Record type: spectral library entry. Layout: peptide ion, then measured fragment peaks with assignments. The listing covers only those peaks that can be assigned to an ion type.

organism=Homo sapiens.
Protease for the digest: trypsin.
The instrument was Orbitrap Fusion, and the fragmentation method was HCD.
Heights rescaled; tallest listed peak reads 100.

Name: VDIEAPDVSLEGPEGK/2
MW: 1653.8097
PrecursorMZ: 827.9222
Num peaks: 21
129.104 13 y1-18
147.114 10 y1
204.136 8 y2
215.104 17 b2
314.174 15 internal IEA
328.191 15 b3
358.167 12 internal DIE
429.204 17 internal DIEA
430.238 7 y4
457.235 12 b4
487.257 32 y5
528.274 8 b5
564.288 13 y11^2
616.302 7 y6
641.322 6 internal PDVSLE
816.417 16 y8
1127.571 91 y11
1128.576 100 y11 M+1
1198.606 18 y12
1199.617 27 y12 M+1
1327.650 10 y13
Confidence: near certain